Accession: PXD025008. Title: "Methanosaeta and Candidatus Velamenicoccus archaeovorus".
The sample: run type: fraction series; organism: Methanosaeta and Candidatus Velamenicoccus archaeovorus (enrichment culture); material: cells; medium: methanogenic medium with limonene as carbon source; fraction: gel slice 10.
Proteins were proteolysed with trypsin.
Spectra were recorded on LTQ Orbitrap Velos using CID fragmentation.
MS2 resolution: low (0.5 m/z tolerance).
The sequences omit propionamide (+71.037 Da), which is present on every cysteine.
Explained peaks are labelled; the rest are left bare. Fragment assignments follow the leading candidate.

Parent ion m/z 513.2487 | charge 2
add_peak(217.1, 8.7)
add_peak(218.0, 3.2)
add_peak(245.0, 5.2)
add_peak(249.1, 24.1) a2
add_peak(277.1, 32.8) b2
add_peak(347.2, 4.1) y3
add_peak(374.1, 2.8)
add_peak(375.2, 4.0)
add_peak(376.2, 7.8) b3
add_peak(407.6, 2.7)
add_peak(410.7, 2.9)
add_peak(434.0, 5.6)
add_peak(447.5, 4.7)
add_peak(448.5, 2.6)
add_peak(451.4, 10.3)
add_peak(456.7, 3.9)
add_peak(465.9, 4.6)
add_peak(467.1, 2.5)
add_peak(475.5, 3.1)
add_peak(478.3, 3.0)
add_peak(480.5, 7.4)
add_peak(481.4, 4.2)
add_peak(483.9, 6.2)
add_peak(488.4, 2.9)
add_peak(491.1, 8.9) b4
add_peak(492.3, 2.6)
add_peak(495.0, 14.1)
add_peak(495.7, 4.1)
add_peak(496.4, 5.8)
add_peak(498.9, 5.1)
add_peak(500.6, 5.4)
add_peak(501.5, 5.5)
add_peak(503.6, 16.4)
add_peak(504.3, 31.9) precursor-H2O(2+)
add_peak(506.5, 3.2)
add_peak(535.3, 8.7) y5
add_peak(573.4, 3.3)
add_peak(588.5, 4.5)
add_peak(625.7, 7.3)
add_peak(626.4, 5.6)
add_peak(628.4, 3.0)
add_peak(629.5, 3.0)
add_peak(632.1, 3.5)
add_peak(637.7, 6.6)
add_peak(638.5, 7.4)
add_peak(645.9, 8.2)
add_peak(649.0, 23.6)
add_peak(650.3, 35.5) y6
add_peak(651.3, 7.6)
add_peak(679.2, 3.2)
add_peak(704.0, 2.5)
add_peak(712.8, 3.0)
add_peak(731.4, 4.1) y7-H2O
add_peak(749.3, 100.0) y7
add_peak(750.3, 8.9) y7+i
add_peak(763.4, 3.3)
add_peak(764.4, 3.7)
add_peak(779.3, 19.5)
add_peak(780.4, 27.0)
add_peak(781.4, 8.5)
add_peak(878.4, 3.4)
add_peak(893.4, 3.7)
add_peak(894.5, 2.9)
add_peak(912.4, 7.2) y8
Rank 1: IYVDTSGDR (prob. 0.99)
PTMs: none
Chemical formula: C43H68N12O17
Backbone bonds with an ion: 5 of 8
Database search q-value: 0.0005
Observed mass: 1024.483 Da